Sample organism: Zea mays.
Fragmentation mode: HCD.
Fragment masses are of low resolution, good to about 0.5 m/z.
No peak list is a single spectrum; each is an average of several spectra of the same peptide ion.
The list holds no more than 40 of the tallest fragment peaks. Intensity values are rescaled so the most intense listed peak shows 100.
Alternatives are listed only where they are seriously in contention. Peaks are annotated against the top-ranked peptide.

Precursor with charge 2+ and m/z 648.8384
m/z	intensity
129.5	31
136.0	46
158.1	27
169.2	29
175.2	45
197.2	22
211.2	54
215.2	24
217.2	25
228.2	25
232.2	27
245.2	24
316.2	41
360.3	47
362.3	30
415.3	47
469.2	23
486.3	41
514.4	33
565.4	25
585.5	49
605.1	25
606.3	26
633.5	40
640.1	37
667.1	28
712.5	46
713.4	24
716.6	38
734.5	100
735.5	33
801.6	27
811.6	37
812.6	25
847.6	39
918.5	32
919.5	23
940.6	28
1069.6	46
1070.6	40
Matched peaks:
175.2  y1
232.2  y2
565.4  y5
712.5  y6
811.6  y7
940.6  y8
1069.6  y9
228.2  b2
486.3  b4
585.5  b5
918.5  b8
158.1  y1-NH3
215.2  y2-NH3
362.3  y3-NH3
211.2  b2-NH3
469.2  b4-NH3
801.6  b7-H2O
640.1  prec-H2O++
713.4  y6 isotope
812.6  y7 isotope
919.5  b8 isotope
Peptide call: AREEVFSVFGR
P(correct): 99%
Modified residues: none
Calculated mass: 1295.6622 Da